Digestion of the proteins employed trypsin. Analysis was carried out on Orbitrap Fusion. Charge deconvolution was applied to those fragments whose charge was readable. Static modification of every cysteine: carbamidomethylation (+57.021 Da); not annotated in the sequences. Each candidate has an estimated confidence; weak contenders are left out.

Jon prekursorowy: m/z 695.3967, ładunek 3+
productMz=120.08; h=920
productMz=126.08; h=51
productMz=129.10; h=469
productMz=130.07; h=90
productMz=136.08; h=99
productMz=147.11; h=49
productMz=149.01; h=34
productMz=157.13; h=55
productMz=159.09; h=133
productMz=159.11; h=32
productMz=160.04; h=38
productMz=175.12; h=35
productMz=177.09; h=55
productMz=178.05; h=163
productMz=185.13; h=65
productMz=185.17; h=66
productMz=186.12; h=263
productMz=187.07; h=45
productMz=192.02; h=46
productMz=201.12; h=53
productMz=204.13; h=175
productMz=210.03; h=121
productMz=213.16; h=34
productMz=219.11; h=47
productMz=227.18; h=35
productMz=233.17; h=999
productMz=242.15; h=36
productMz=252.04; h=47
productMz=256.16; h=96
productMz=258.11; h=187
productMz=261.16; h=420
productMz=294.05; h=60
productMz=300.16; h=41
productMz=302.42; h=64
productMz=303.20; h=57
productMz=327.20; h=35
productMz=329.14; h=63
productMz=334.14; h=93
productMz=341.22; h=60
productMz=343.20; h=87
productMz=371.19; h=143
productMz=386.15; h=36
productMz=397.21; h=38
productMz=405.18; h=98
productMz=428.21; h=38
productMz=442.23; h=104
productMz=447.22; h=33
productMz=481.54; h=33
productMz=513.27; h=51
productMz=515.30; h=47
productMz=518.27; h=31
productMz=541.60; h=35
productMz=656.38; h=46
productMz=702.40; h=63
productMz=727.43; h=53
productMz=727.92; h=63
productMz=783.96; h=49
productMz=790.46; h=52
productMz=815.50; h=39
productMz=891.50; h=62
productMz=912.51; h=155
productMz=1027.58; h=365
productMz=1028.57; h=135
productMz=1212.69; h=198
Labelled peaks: y1+ +K (147.11) | y2+ +G (204.13) | y3+ +V (303.20) | y8+ (815.50) | y10+ +PD (1027.58) | y12+ +GK (1212.69) | y13++ +V (656.38) | y19++ (912.51) | b2+ +LF (261.16) | b4+ +AD (447.22) | b18++ (891.50) | y1-H2O+ (129.10) | y2-H2O+ (186.12) | y7-NH3++ (343.20) | a2+ (233.17) | int. AI-CO (157.13) | int. AI (185.13) | int. AD (187.07) | int. TV (201.12) | int. FA (219.11) | int. AAV (242.15) | int. AIA (256.16) | int. ADA (258.11) | int. DAI (300.16) | int. AIAA (327.20) | int. FAD (334.14) | int. ADAI (371.19) | int. FADA (405.18) | imm F (120.08)
Putative peptide: LFADAIAAVGKPDIAINTVGK
Conf.: 99%
Modifications: none; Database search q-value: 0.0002; Residues the ladder does not order: L1-F2, A3-D4, A5-A8, G10-K11, P12-D13, I14-T18